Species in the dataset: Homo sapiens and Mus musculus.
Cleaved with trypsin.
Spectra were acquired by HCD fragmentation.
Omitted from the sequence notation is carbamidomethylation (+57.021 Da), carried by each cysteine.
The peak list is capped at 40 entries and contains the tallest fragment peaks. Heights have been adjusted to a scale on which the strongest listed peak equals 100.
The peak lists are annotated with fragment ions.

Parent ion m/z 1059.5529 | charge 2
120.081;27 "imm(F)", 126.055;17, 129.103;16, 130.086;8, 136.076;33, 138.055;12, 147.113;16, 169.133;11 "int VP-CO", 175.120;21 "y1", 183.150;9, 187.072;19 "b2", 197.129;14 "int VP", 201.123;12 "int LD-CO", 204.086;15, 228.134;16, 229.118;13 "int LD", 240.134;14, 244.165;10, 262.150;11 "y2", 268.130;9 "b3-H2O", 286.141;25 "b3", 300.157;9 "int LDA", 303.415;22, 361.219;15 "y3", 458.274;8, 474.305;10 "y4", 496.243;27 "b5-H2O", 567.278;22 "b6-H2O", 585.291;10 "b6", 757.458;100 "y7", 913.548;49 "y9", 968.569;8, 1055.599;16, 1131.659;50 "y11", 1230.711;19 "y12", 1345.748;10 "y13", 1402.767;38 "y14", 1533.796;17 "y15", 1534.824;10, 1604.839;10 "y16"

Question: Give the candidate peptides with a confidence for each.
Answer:
* EGVLDAMGDVAFGVPSVIVSR - 99%

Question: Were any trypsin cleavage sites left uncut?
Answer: Missed sites: 0.

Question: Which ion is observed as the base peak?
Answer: m/z 757.458 is identified as y7, representing the last 7 residues (PSVIVSR), charge 1+.

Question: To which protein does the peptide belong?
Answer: Carboxylesterase 1F (Ces1f, Q91WU0, Mus musculus), residues 413 to 433.